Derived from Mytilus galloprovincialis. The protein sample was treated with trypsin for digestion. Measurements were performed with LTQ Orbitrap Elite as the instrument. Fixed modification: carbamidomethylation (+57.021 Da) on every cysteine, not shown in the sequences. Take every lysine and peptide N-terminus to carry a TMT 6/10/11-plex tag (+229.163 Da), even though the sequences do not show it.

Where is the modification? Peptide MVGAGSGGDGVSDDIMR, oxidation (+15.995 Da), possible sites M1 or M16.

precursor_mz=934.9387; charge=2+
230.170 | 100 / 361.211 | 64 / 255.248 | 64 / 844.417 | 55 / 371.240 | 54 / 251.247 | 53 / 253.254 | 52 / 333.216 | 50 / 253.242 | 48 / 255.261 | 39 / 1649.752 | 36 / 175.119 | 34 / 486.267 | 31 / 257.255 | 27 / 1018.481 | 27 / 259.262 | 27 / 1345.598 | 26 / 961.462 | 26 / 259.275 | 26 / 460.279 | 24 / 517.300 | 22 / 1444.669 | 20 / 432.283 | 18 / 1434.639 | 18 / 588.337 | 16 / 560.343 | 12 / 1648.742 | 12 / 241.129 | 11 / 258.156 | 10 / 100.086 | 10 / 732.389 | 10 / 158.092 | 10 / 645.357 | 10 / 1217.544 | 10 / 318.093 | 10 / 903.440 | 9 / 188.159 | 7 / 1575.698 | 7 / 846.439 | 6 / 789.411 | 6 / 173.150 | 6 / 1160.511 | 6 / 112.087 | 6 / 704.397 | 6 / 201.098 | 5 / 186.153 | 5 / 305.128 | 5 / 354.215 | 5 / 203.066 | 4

Evidence: b1 at 361.211, b9 at 961.462 and b10 at 1018.481. Fits M16. Does not fit M1. Assigned site M16: MVGAGSGGDGVSDDIM(ox)R.

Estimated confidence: very strong, 99%
Peak identities: 175.119 is y1; 361.211 is b1; 460.279 is b2; 517.300 is b3; 588.337 is b4; 645.357 is b5; 732.389 is b6; 789.411 is b7; 846.439 is b8; 961.462 is b9; 1018.481 is b10; 1434.639 is b14; 158.092 is y1-17; 258.156 is y2-64; 305.128 is y2-17; 371.240 is y3-64; 486.267 is y4-64; 844.417 is y8-64; 1160.511 is y12-64; 1217.544 is y13-64; 1345.598 is y15-64; 1444.669 is y16-64; 333.216 is a1; 432.283 is a2; 560.343 is a4; 704.397 is a6; 318.093 is int. SDD; 112.087 is Imm-R-17; 230.170 is intact tag